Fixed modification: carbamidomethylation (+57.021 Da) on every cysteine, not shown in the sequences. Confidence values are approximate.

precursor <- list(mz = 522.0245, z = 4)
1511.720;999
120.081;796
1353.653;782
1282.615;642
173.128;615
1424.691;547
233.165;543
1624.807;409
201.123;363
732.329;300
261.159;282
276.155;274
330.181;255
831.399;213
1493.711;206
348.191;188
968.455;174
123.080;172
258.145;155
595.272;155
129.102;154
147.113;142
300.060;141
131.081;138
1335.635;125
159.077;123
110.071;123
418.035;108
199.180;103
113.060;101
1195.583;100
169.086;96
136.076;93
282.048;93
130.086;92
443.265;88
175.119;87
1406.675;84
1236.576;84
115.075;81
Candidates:
1) LFSLLSAASNLHVHGFDEK	near certain, 99%
Molecular formula: C95H145N25O28
Error: -0.1 ppm
Explained intensity: 89%
Cleavages seen: 14 of 18
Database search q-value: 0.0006
Fragment matches:
1511.720;999 "y14"
120.081;796 "imm(F)"
1353.653;782 "y12"
1282.615;642 "y11"
173.128;615 "internal SL-CO"
1424.691;547 "y13"
233.165;543 "a2"
1624.807;409 "y15"
201.123;363 "internal SL"
732.329;300 "y6"
261.159;282 "b2"
276.155;274 "y2"
330.181;255 "b3-H2O"
831.399;213 "y7"
1493.711;206 "y14-H2O"
348.191;188 "b3"
968.455;174 "y8"
123.080;172 "unassigned"
258.145;155 "y2-H2O"
595.272;155 "y5"
129.102;154 "y1-H2O"
147.113;142 "y1"
300.060;141 "unassigned"
131.081;138 "internal SA-CO"
1335.635;125 "y12-H2O"
159.077;123 "internal SA"
110.071;123 "imm(H)"
418.035;108 "unassigned"
199.180;103 "unassigned"
113.060;101 "unassigned"
1195.583;100 "y10"
169.086;96 "unassigned"
136.076;93 "unassigned"
282.048;93 "unassigned"
130.086;92 "y1-NH3"
443.265;88 "b4-H2O"
175.119;87 "unassigned"
1406.675;84 "y13-H2O"
1236.576;84 "unassigned"
115.075;81 "unassigned"

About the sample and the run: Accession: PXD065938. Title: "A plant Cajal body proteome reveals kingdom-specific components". The biological material was derived from Nicotiana benthamiana. Sample conditions: material: leaf nuclear fractions and isolated Cajal bodies; extract: fluorescence-activated sorted nuclei and particles, crosslink reversed; method: label-free, Orbitrap Exploris 480, top20 HCD; pooled peak list. The digest was prepared with trypsin. Fragment m/z values are singly charged equivalents where a charge could be assigned, and as recorded otherwise.